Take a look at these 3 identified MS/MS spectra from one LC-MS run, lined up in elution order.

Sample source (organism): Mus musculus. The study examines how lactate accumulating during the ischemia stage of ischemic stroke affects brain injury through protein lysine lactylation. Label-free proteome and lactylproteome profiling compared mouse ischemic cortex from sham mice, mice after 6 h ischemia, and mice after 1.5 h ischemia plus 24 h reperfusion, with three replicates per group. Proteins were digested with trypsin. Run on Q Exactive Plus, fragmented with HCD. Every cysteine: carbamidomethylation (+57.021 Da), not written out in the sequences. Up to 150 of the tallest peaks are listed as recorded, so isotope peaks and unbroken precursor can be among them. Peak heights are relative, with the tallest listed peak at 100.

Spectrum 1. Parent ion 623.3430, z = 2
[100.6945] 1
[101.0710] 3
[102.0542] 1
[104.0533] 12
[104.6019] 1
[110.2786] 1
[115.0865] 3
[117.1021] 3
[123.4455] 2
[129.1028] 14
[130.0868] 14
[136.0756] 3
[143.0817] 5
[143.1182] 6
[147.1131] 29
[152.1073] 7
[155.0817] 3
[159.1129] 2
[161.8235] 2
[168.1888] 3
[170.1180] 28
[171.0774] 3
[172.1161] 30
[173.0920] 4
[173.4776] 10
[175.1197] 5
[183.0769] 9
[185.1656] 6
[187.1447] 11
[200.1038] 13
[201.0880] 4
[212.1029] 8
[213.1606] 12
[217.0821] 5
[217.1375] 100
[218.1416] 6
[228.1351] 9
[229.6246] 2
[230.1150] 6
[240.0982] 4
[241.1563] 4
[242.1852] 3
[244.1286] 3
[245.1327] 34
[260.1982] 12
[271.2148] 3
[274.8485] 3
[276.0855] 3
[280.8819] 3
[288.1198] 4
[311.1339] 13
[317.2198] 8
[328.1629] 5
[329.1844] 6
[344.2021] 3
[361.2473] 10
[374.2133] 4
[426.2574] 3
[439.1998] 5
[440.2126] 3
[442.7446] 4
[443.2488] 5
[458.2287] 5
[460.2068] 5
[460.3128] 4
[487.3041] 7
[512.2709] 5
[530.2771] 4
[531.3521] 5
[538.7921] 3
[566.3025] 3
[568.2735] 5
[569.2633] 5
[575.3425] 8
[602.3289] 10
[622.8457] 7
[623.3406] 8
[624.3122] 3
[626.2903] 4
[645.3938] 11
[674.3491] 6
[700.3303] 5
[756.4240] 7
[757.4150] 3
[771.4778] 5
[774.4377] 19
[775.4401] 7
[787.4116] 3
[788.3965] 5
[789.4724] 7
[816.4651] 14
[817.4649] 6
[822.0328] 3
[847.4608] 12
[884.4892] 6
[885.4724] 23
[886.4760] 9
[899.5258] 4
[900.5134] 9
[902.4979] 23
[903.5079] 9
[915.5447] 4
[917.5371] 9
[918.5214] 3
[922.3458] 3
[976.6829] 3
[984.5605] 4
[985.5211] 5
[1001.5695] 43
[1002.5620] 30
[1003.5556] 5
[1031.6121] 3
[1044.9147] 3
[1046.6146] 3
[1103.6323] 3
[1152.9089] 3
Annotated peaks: 147.1131 is y1; 260.1982 is y2; 317.2198 is y3; 531.3521 is y4; 645.3938 is y5; 774.4377 is y6; 902.4979 is y7; 1001.5695 is y8; 245.1327 is b2; 344.2021 is b3; 129.1028 is y1-H2O; 130.0868 is y1-NH3; 242.1852 is y2-H2O; 756.4240 is y6-H2O; 757.4150 is y6-NH3; 884.4892 is y7-H2O; 885.4724 is y7-NH3; 442.7446 is y7-H2O++; 217.1375 is a2; 185.1656 is internal IV-CO; 213.1606 is internal IV; 228.1351 is internal VQ; 329.1844 is internal NK[hydroxyisobutyryl]; 440.2126 is internal ENK[hydroxyisobutyryl]-H2O; 458.2287 is internal ENK[hydroxyisobutyryl]; 101.0710 is imm Q; 102.0542 is imm E; 104.0533 is imm M; 218.1416 is a2 isotope; 775.4401 is y6 isotope; 886.4760 is y7-NH3 isotope; 903.5079 is y7 isotope
Peptide candidates:
1. MIVQENK[hydroxyisobutyryl]GLK [0.90]
Molecular formula: C54H96N14O17S
Measured neutral mass: 1244.671 Da

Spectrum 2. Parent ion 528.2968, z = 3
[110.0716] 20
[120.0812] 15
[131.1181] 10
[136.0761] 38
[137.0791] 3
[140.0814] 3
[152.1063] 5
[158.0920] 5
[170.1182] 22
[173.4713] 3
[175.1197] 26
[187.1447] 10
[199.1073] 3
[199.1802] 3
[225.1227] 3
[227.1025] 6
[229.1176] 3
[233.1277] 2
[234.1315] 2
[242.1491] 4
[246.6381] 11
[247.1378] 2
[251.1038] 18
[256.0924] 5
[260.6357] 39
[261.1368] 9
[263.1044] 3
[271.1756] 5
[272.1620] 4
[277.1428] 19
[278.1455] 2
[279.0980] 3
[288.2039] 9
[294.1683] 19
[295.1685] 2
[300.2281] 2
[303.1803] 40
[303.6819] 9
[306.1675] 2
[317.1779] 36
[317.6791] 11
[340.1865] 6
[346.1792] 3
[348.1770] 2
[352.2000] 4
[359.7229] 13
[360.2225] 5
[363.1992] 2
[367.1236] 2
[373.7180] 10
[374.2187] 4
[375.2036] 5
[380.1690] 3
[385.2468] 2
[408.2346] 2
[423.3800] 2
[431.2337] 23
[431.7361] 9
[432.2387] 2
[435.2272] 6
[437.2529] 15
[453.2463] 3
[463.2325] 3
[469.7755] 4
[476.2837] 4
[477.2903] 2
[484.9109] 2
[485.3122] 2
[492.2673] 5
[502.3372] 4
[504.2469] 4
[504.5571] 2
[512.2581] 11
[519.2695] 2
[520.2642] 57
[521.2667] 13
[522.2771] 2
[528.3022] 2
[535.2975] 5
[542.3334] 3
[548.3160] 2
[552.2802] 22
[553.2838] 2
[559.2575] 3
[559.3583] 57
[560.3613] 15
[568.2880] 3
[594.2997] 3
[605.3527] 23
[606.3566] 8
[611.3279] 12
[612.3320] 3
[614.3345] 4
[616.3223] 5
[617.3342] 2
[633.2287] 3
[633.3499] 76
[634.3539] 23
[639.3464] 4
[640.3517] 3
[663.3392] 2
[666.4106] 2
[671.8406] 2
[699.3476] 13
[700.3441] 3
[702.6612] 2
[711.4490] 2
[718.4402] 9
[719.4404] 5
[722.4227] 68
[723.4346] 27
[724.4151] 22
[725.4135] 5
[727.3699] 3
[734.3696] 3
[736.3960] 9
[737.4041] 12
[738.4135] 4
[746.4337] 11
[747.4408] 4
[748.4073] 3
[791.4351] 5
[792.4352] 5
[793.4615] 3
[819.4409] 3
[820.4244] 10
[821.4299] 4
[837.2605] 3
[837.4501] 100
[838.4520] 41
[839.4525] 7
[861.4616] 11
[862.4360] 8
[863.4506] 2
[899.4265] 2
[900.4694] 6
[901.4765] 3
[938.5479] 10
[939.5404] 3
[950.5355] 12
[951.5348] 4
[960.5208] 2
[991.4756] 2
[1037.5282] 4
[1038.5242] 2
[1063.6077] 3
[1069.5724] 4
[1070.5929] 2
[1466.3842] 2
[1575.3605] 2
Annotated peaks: 175.1197 is y1; 288.2039 is y2; 502.3372 is y3; 559.3583 is y4; 722.4227 is y5; 837.4501 is y6; 950.5355 is y7; 294.1683 is b2; 520.2642 is b4; 260.6357 is b4++; 633.3499 is b5; 317.1779 is b5++; 746.4337 is b6; 373.7180 is b6++; 861.4616 is b7; 431.2337 is b7++; 158.0920 is y1-NH3; 271.1756 is y2-NH3; 485.3122 is y3-NH3; 542.3334 is y4-NH3; 819.4409 is y6-H2O; 820.4244 is y6-NH3; 277.1428 is b2-NH3; 616.3223 is b5-NH3; 492.2673 is a4; 605.3527 is a5; 718.4402 is a6; 199.1073 is internal PE-CO; 227.1025 is internal PE; 229.1176 is internal ID; 251.1038 is internal DY-CO; 272.1620 is internal GK[hydroxyisobutyryl]; 279.0980 is internal DY; 340.1865 is internal PEL; 385.2468 is internal GK[hydroxyisobutyryl]L; 435.2272 is internal YGK[hydroxyisobutyryl]; 110.0716 is imm H; 136.0761 is imm Y; 137.0791 is imm Y isotope; 261.1368 is b4++ isotope; 278.1455 is b2-NH3 isotope; 295.1685 is b2 isotope; 317.6791 is b5++ isotope; 374.2187 is b6++ isotope; 431.7361 is b7++ isotope; 432.2387 is b7++ 2nd isotope; 521.2667 is b4 isotope; 560.3613 is y4 isotope; 606.3566 is a5 isotope; 634.3539 is b5 isotope; 719.4404 is a6 isotope; 747.4408 is b6 isotope; 821.4299 is y6-NH3 isotope; 838.4520 is y6 isotope; 839.4525 is y6 2nd isotope; 951.5348 is y7 isotope
Peptide candidates:
1. HRPELIDYGK[hydroxyisobutyryl]LR [0.90]
Molecular formula: C71H115N21O20
Measured neutral mass: 1581.869 Da

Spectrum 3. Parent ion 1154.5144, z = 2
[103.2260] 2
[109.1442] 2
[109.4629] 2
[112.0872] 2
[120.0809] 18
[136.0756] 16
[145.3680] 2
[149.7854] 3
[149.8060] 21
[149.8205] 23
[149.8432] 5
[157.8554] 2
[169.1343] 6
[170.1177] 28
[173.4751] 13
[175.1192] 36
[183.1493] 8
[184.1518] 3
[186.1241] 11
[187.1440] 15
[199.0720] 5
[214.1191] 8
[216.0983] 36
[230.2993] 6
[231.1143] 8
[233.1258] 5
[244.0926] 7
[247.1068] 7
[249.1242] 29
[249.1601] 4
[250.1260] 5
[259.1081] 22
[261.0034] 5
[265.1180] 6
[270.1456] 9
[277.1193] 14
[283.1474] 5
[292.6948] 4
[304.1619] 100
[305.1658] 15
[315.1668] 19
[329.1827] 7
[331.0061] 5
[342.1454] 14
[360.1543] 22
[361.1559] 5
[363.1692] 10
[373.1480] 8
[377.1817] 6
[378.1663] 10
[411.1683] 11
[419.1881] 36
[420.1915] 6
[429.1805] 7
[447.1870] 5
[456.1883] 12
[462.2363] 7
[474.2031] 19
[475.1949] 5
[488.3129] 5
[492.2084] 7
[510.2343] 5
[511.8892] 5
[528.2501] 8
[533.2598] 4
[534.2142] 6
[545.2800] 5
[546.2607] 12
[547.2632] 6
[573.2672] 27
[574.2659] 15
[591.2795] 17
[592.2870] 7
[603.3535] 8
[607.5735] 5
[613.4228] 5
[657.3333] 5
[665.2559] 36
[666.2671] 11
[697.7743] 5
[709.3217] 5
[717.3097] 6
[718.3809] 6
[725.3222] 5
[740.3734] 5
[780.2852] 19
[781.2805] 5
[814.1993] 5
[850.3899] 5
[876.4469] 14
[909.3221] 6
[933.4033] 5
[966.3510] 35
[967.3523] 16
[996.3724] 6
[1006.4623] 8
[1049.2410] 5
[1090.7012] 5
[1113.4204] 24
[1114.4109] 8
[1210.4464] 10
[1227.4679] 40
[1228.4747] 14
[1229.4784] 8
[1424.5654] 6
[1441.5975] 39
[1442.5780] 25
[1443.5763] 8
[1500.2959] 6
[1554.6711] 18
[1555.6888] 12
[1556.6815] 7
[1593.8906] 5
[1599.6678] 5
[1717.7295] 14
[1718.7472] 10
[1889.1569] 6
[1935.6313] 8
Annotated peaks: 175.1192 is y1; 304.1619 is y2; 419.1881 is y3; 534.2142 is y4; 665.2559 is y5; 780.2852 is y6; 909.3221 is y7; 966.3510 is y8; 1113.4204 is y9; 1227.4679 is y10; 1441.5975 is y11; 1554.6711 is y12; 1717.7295 is y13; 277.1193 is b2; 378.1663 is b3; 492.2084 is b4; 591.2795 is b5; 1210.4464 is y10-NH3; 1424.5654 is y11-NH3; 259.1081 is b2-H2O; 360.1543 is b3-H2O; 474.2031 is b4-H2O; 573.2672 is b5-H2O; 850.3899 is b7-NH3; 249.1242 is a2; 186.1241 is internal NV-CO; 214.1191 is internal NV; 216.0983 is internal TN; 315.1668 is internal TNV; 329.1827 is internal K[hydroxyisobutyryl]N; 363.1692 is internal FTN; 377.1817 is internal NVY; 462.2363 is internal FTNV; 112.0872 is imm R-NH3; 120.0809 is imm F; 136.0756 is imm Y; 250.1260 is a2 isotope; 305.1658 is y2 isotope; 361.1559 is b3-H2O isotope; 420.1915 is y3 isotope; 574.2659 is b5-H2O isotope; 592.2870 is b5 isotope; 967.3523 is y8 isotope; 1228.4747 is y10 isotope; 1229.4784 is y10 2nd isotope; 1718.7472 is y13 isotope
Peptide candidates:
1. EFTNVYIK[hydroxyisobutyryl]NFGEDMDDER [0.90]
Molecular formula: C100H146N24O37S
Measured neutral mass: 2307.014 Da